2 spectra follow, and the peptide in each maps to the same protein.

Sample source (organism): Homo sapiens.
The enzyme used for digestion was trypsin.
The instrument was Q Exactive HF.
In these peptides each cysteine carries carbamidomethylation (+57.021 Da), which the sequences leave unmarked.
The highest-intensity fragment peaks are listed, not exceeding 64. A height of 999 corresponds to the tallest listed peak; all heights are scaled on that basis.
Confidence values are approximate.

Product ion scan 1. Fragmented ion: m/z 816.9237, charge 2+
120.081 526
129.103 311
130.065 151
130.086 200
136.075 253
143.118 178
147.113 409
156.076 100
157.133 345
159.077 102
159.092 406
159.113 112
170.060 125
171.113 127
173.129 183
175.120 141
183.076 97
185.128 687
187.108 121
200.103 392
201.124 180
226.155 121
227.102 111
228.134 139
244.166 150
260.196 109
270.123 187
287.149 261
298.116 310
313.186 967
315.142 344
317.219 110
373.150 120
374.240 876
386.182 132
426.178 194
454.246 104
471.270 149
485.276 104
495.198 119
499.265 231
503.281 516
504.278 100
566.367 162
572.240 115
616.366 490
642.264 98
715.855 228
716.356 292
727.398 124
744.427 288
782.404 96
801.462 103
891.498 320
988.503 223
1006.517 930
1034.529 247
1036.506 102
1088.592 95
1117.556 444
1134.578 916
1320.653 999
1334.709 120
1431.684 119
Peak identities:
F immonium: 120.081
y1-H2O: 129.103
y1-NH3: 130.086
internal GL-CO: 143.118
y1: 147.113
a2: 157.133
W immonium: 159.092
internal GL: 171.113
b2: 185.128
internal AQ: 200.103
internal GGL: 228.134
y2: 260.196
internal QW-CO: 287.149
b3: 313.186
internal QW: 315.142
y3: 317.219
y4: 374.240
internal AQW: 386.182
a4: 471.270
y5-H2O: 485.276
b4: 499.265
y5: 503.281
y6: 616.366
y12-H2O++: 715.855
y12-H2O++ isotope: 716.356
y7-NH3: 727.398
y7: 744.427
y8: 891.498
y9-H2O: 988.503
y9: 1006.517
y10-NH3: 1117.556
y10: 1134.578
y11: 1320.653
y12-NH3: 1431.684
Candidate: IAQWQS(fo)FQLEGGLK
Confidence: 0.90

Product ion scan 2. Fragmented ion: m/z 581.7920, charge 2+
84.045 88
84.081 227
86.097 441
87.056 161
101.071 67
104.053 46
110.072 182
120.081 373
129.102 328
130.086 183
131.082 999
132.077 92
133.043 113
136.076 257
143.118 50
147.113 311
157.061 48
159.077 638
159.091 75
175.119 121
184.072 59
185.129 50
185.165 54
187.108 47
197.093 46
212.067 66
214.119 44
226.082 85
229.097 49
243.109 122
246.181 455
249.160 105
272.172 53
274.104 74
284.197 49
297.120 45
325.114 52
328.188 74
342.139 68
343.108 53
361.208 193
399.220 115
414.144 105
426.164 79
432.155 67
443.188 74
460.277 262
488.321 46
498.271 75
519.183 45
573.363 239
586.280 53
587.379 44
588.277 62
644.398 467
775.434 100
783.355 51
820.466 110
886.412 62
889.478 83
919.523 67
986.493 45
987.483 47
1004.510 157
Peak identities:
K-NH3 immonium: 84.081
L/I immonium: 86.097
N immonium: 87.056
M immonium: 104.053
y1-H2O: 129.102
y1-NH3: 130.086
a2: 131.082
y1: 147.113
b2: 159.077
internal AI: 185.129
y2: 246.181
b3: 274.104
internal AIV: 284.197
internal IVD: 328.188
y3: 361.208
internal AS(fo)NM: 432.155
y4: 460.277
b5: 519.183
y5: 573.363
y6: 644.398
y7: 775.434
y8: 889.478
y9-H2O: 986.493
y9-NH3: 987.483
y9: 1004.510
Candidate: SAS(fo)NMAIVDVK
Confidence: 0.90

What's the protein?
Alpha-2-macroglobulin (A2M, P01023).

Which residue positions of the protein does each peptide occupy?
IAQWQSFQLEGGLK (175-188), SASNMAIVDVK (1374-1384).

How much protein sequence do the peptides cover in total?
25 of the 1474 residues, or 2%.